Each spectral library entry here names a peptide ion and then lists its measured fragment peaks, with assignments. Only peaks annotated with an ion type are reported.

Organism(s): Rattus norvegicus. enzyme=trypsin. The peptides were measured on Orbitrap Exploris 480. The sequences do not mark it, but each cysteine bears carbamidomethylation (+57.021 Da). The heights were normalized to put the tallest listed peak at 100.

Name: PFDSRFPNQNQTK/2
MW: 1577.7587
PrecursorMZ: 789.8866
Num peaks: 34
120.081 15 imm. F
129.102 100 y1-H2O
147.113 50 y1
217.133 74 a2
243.108 19 int. NQ
245.128 25 b2
248.160 71 y2
358.209 17 y3-H2O
359.192 29 y3-NH3
360.155 36 b3
490.262 26 y4
545.262 21 b9²⁺
601.800 16 y10-NH3²⁺
602.283 24 b10²⁺
603.288 62 b5
610.312 91 y10²⁺
666.309 34 b11²⁺
667.825 16 y11²⁺
722.362 24 a6
732.845 28 y12-NH3²⁺
741.354 38 y12²⁺
750.358 49 b6
780.879 34 precursor-H2O²⁺
781.376 91 precursor-NH3²⁺
829.416 45 y7
961.453 34 b8
976.485 26 y8
1061.516 30 a9
1089.511 43 b9
1203.556 56 b10
1219.614 22 y10
1303.620 26 a11
1331.614 32 b11
1334.643 24 y11
Confidence: 0.99